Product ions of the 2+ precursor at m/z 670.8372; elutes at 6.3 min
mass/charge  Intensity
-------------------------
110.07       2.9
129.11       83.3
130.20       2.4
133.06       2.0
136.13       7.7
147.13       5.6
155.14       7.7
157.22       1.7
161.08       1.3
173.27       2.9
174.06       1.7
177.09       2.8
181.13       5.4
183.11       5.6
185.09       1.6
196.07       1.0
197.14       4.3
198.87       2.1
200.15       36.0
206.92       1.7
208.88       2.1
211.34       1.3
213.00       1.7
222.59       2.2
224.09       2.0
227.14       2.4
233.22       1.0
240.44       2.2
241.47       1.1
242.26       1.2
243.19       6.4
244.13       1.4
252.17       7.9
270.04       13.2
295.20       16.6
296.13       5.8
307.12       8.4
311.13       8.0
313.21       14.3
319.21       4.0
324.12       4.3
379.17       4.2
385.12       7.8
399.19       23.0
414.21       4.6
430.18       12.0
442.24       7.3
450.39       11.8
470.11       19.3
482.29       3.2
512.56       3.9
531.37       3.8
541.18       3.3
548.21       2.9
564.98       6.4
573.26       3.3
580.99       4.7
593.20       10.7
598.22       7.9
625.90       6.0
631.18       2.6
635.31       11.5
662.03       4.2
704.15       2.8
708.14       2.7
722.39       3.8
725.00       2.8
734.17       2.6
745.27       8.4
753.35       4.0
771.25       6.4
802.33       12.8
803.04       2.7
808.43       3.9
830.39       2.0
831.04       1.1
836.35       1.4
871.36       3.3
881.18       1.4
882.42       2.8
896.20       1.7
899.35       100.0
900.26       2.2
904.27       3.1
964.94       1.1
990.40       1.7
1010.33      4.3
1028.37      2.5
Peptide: AKLEPGFQYC[Carbamidomethyl]K
P(correct): 0.99
Alternatives: none
Modified residues: carbamidomethylation on C10; Molecular formula: C61H93N15O17S; Precursor mass error: +0.3 ppm; Neutral mass: 1339.660 Da
Assigned peaks:
  899.35 y7
  129.11 y1-H2O
  200.15 b2
  470.11 y3
  295.20 b3-H2O
  313.21 b3
  270.04 b5++
  802.33 y6
  450.39 y7++
  635.31 y10++
  745.27 y5
  307.12 y2
  598.22 y4
  136.13 imm Y
  442.24 b4
  183.11 b2-NH3
  147.13 y1
  414.21 a4
  1010.33 y8-H2O
  871.36 b8
  882.42 y7-NH3
  1028.37 y8
  900.26 y7 isotope

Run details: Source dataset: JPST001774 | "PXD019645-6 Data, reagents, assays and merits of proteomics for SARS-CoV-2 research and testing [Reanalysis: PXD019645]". Protein cleavage by trypsin. Data were collected on Orbitrap Fusion Lumos. Expect fragment mass errors of up to 0.5 m/z.